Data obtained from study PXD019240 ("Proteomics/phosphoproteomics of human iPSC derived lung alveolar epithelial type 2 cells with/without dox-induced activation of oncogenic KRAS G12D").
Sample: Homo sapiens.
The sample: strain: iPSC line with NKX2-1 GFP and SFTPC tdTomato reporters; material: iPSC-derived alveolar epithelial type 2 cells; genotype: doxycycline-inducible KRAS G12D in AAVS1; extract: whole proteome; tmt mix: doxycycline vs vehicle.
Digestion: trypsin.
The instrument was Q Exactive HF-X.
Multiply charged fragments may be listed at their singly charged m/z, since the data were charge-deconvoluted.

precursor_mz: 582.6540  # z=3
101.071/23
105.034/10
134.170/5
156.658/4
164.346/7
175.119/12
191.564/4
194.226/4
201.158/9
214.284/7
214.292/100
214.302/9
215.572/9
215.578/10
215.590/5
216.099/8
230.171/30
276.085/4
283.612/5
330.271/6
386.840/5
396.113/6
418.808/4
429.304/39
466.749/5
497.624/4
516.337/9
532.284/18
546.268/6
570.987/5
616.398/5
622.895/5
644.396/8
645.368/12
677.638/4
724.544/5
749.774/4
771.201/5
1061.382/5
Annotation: imm Q = 101.071; y1 = 175.119; whole tag = 230.171; a1 = 330.271; b2 = 429.304; b3 = 516.337; y4 = 532.284; a4 = 616.398; b4 = 644.396; y5 = 645.368
Ranking:
1. K[TMT6plex]ASQQSNQIQTQR - 0.90
PTMs: a TMT 6/10/11-plex tag on K1
Chemical formula: C68[13C]4H125N24[15N]O25
Calculated mass: 1744.9383 Da
Mass error: +1.1 ppm
Matched intensity: 38%
Cleavages seen: 6 of 12
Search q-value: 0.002
Protein: CTD small phosphatase-like protein 2 (CTDSPL2, Q05D32)
Position in protein: 7-19
Species: Homo sapiens
Observed mass: 1744.940 Da